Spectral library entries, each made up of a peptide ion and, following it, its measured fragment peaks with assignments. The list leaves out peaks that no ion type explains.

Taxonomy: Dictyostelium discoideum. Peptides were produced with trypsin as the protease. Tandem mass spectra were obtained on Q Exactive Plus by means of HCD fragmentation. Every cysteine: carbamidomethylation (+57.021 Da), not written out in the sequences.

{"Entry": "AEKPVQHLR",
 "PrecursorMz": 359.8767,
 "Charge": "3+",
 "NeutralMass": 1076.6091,
 "productMz": [158.093, 173.091, 175.119, 288.205, 327.191, 375.225, 379.210, 425.263, 439.272, 536.291, 553.323, 749.446],
 "y": [17, 18, 100, 21, 49, 60, 65, 68, 58, 22, 75, 68],
 "annotation": ["y1-NH3", "a2", "y1", "y2", "b6++", "y6++", "int. QHL", "y3", "y7++", "y4-NH3", "y4", "y6"]}
Probability: 99%

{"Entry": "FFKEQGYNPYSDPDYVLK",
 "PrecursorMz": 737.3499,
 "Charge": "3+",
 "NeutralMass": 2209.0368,
 "productMz": [129.102, 130.086, 136.076, 147.113, 260.198, 267.151, 376.152, 475.217, 522.329, 598.795, 734.407, 849.444, 900.430, 936.471, 997.451, 1014.481, 1099.535, 1196.571],
 "y": [49, 20, 100, 29, 10, 28, 27, 9, 10, 63, 54, 11, 11, 55, 9, 30, 11, 46],
 "annotation": ["y1-H2O", "y1-NH3", "immonium Y", "y1", "y2", "a2", "int. PDY", "int. PDYV", "y4", "y10++", "y6", "y7", "b7", "y8", "b8-NH3", "b8", "y9", "y10"]}
Probability: 99%

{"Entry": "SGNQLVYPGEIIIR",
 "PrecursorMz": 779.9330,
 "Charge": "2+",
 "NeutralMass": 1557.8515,
 "productMz": [136.076, 145.060, 175.120, 185.165, 213.159, 243.110, 259.104, 284.125, 370.136, 387.162, 397.208, 483.221, 500.246, 514.374, 582.288, 599.314, 745.357, 762.382, 797.488, 960.552, 1059.620, 1172.699],
 "y": [11, 9, 22, 14, 7, 14, 16, 17, 7, 22, 17, 17, 23, 10, 17, 31, 9, 18, 89, 100, 62, 21],
 "annotation": ["immonium Y", "b2", "y1", "int. LV-CO", "int. LV", "int. NQ", "b3", "int. PGE", "b4-NH3", "b4", "int. PGEI", "b5-NH3", "b5", "y4", "b6-NH3", "b6", "b7-NH3", "b7", "y7", "y8", "y9", "y10"]}
Probability: 99%

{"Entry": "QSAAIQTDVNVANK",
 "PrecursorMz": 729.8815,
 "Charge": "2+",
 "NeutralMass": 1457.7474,
 "productMz": [129.102, 147.112, 188.103, 198.087, 199.071, 214.118, 216.098, 230.114, 244.130, 261.156, 269.124, 270.108, 287.135, 332.193, 340.161, 341.145, 343.197, 358.171, 431.262, 453.245, 454.233, 471.257, 545.301, 644.371, 720.877, 759.401, 860.448, 970.502, 971.485, 988.502, 1101.589, 1172.624, 1243.650],
 "y": [40, 18, 14, 15, 13, 13, 29, 20, 13, 34, 31, 22, 30, 46, 33, 61, 11, 26, 7, 15, 19, 16, 29, 15, 100, 13, 47, 7, 22, 55, 24, 18, 14],
 "annotation": ["y1-H2O", "y1", "a2", "b2-H2O", "b2-NH3", "int. VN", "b2", "int. QT", "y2-NH3", "y2", "b3-H2O", "b3-NH3", "b3", "y3", "b4-H2O", "b4-NH3", "int. IQT", "b4", "y4", "b5-H2O", "b5-NH3", "b5", "y5", "y6", "p-H2O++", "y7", "y8", "y9-H2O", "y9-NH3", "y9", "y10", "y11", "y12"]}
Probability: 99%